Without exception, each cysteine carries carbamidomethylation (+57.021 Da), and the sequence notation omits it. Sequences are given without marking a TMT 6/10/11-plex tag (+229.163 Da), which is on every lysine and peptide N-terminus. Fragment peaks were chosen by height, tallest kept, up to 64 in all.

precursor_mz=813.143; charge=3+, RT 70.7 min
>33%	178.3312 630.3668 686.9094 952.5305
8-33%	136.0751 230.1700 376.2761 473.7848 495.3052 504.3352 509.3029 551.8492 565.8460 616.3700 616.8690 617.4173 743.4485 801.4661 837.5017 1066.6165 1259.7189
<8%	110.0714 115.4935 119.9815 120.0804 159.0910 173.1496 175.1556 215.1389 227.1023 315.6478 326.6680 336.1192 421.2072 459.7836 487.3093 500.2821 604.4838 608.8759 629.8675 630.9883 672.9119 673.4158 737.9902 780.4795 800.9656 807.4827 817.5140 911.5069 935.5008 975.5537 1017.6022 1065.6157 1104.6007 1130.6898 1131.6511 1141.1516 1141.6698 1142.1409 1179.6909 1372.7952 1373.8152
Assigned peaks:
376.2761	y(1)+
504.3352	y(2)+
617.4173	y(3)+
780.4795	y(4)+
837.5017	y(5)+
952.5305	y(6)+
1065.6157	y(7)+
817.5140	b(3)+
473.7848	b(4)++
1017.6022	b(5)+
509.3029	b(5)++
1130.6898	b(6)+
565.8460	b(6)++
1259.7189	b(7)+
630.3668	b(7)++
1372.7952	b(8)+
686.9094	b(8)++
743.4485	b(9)++
800.9656	b(10)++
487.3093	y(2)-NH3+
935.5008	y(6)-NH3+
336.1192	int(N[Deamidated]GY)
136.0751	imm(Y)
230.1700	cleaved tag
801.4661	b(10)++ M+1
1066.6165	y(7)+ M+1
Sequence: TKEEALELIN[Deamidated]GYIQK
Reliability: 0.99
Lower-ranked matches: none close
Modifications: deamidation on N10
Chemical formula: C102[13C]12H188N21[15N]3O33
Theoretical neutral mass: 2436.4084 Da
Matched intensity: 72%
Cleavages seen: 12 of 14
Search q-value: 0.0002
From protein: Peptidyl-prolyl cis-trans isomerase NIMA-interacting 1 (PIN1, Q13526)
Location: 81-95
Organism: Homo sapiens
Precursor neutral mass: 2436.407 Da
Order taken from the database: T1-E3

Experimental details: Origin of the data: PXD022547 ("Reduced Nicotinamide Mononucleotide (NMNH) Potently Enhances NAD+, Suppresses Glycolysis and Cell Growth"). organism=Homo sapiens. Sample details: material: cultured cells. The protease here was trypsin. The spectra come from Orbitrap Fusion Lumos, and fragmentation was by HCD.